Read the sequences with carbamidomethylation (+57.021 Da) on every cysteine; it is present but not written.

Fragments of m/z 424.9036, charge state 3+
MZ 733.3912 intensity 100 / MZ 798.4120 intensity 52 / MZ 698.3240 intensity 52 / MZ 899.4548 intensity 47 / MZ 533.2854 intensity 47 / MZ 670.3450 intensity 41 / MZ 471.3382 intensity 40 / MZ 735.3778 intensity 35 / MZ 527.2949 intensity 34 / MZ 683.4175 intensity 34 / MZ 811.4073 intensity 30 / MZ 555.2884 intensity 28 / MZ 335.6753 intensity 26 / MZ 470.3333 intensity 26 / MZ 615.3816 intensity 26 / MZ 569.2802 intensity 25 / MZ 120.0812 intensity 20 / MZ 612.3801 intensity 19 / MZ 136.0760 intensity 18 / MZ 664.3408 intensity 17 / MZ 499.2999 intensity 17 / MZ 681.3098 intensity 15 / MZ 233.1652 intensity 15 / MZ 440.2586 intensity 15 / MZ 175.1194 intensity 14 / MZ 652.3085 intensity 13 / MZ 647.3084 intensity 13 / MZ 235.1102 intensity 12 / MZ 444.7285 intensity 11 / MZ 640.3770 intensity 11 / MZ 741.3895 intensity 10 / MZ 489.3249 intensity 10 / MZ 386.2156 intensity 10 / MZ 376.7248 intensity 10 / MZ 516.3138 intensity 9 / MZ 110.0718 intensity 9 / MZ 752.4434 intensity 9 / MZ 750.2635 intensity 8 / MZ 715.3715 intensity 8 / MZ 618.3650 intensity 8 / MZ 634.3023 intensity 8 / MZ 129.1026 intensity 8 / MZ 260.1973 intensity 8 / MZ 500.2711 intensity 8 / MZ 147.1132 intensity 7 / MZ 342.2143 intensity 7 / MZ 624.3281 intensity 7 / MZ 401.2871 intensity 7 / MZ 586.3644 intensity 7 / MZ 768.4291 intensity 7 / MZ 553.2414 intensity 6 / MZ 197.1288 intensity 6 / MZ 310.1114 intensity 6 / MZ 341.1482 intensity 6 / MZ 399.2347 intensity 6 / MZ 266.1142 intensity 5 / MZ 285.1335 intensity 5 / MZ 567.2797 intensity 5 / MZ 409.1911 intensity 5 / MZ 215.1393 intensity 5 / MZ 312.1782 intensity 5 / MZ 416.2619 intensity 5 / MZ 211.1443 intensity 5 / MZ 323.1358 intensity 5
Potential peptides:
#1 FIITGSVDGHVK: 99%
Monoisotopic mass: 1271.6874 Da; Precursor error: +1.2 ppm; Matched intensity: 19%; Organism: Toxoplasma gondii; Neutral mass: 1271.689 Da
Peak identities: 147.1132 y1, 440.2586 y4, 555.2884 y5, 741.3895 y7, 798.4120 y8, 899.4548 y9, 129.1026 y1-H2O, 233.1652 a2, 110.0718 Imm-H, 120.0812 Imm-F
Likely also present: LREQLQLLEEQHR/4 at m/z 423.74, with 175.1194 y1, 312.1782 y2, 399.2347 b3, 527.2949 b4, 569.2802 y4, 640.3770 b5, 698.3240 y5, 811.4073 y6

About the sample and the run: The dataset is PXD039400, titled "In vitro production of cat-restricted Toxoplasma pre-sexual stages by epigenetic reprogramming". The study's record names Homo sapiens and Toxoplasma gondii RH. Infected human fibroblasts were lysed in cell lysis buffer. Proteins were stacked on a NuPAGE gel and digested in-gel with trypsin. NanoLC-MS/MS used a 200 cm µPAC column, a 360-min gradient and a Q Exactive HF. The sample: strain: RH AP2XII-1 mAID / AP2XI-2 mAID; material: infected human foreskin fibroblast cells; genotype: AP2XII-1 and AP2XI-2 conditional double knockdown (auxin-inducible degron); treatment: indole-3-acetic acid (AP2 depletion); time: 48 h; medium: DMEM with 10% fetal bovine serum. Protein digestion was performed with trypsin. Instrument = Q Exactive HF.